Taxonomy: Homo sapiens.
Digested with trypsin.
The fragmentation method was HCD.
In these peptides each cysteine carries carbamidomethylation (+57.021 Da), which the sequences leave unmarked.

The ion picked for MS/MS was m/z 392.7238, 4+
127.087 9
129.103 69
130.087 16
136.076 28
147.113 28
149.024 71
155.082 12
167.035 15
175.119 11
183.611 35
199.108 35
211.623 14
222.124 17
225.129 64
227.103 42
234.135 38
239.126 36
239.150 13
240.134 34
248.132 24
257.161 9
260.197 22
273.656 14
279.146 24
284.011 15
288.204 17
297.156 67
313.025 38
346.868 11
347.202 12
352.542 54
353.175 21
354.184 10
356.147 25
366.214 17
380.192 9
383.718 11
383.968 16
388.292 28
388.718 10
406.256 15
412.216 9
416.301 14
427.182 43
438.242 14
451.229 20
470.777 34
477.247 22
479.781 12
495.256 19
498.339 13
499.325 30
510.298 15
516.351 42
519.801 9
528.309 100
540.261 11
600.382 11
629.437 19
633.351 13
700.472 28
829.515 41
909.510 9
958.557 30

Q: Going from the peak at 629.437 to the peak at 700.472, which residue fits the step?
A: The spacing of 71.035 matches alanine (A), whose residue mass is 71.037.

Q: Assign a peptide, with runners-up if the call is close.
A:
- EKGPTPEEAIQKLK (confidence 0.99)

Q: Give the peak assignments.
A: 127.087 internal GP-CO; 129.103 y(1)-H2O+; 130.087 y(1)-NH3+; 147.113 y(1)+; 155.082 internal GP; 199.108 internal PT; 227.103 internal PE; 240.134 b(2)-H2O+; 248.132 b(5)-H2O++; 257.161 internal QK; 260.197 y(2)+; 297.156 b(3)-H2O+; 352.542 y(9)+++; 356.147 internal PEE; 388.292 y(3)+; 406.256 y(7)-H2O++; 412.216 b(4)+; 427.182 internal PEEA; 470.777 y(8)-H2O++; 479.781 y(8)++; 495.256 b(5)-H2O+; 498.339 y(4)-H2O+; 499.325 y(4)-NH3+; 516.351 y(4)+; 528.309 y(9)++; 629.437 y(5)+; 700.472 y(6)+; 829.515 y(7)+; 958.557 y(8)+

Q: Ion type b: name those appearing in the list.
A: b4.

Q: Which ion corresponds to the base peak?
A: m/z 528.309 corresponds to y(9)++, i.e. the last 9 residues (PEEAIQKLK), charge 2+.